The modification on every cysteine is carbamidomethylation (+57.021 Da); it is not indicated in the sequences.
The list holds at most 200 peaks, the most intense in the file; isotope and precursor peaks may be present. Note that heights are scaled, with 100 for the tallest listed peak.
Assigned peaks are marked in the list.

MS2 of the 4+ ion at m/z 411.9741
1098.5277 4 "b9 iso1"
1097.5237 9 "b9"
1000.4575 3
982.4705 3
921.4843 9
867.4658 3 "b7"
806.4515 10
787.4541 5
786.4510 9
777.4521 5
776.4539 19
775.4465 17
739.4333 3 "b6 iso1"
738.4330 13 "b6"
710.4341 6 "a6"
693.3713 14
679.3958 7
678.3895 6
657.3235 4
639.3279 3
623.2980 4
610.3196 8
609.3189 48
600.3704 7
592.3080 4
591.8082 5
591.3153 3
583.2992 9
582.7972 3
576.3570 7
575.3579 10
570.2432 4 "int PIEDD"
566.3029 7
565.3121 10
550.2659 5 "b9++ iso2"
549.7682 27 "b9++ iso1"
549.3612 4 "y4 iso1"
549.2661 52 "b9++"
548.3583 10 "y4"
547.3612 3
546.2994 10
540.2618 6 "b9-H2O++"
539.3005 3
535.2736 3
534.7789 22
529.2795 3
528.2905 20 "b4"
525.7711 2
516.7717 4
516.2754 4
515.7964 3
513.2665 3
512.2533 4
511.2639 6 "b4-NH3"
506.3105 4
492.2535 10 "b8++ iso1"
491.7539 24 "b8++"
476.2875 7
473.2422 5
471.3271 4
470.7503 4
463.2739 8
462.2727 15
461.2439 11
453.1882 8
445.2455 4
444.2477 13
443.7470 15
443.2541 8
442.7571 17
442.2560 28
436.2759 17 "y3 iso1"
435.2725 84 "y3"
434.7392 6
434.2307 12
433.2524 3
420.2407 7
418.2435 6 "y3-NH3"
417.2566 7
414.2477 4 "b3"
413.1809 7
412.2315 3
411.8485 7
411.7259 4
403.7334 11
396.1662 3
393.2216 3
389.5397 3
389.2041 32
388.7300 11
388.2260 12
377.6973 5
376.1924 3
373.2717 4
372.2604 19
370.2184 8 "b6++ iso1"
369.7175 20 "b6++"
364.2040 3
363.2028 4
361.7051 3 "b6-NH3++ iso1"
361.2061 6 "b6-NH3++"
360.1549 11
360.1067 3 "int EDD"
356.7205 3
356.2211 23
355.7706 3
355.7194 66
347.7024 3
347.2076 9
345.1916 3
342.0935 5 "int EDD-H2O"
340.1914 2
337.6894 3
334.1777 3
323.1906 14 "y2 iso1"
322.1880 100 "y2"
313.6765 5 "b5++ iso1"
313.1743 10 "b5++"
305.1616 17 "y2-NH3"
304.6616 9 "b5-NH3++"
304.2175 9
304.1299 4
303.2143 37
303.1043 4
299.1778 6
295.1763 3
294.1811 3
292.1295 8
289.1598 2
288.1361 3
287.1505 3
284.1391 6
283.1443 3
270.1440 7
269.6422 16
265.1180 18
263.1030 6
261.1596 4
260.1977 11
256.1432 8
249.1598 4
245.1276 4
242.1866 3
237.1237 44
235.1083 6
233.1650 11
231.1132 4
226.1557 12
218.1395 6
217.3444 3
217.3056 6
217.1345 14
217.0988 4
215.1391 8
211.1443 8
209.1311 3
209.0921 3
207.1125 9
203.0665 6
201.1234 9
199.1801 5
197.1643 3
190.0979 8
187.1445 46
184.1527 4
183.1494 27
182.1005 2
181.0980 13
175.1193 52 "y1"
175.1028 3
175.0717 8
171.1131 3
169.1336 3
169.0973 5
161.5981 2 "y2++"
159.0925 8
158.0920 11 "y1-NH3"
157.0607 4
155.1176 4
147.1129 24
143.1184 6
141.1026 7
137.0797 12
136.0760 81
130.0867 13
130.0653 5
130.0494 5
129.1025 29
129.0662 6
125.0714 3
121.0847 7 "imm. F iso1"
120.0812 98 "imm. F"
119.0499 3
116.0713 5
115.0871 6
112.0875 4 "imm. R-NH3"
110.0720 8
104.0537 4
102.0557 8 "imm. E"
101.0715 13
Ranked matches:
#1 RKENPIEDDLIFR	0.99
Modified residues: none
Chemical formula: C72H117N21O23
Source protein: Tripartite motif-containing protein 2 (TRIM2, Q9C040)
Residues: 463-475
Observed mass: 1643.867 Da
Probable second peptide in the scan: APFDLFENRK, charge 3, m/z 412.88; its peaks: y1 147.1129, b2 169.0973, y2 303.2143, y3 417.2566, y4 546.2994, y5 693.3713, y6 806.4515, y7 921.4843

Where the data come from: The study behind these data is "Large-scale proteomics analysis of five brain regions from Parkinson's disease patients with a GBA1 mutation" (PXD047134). The sample material stems from Homo sapiens. Sample conditions: material: brain tissue; clinical group: idiopathic Parkinson's disease. Protease used: trypsin. MS instrument: Q Exactive HF | fragmentation: HCD.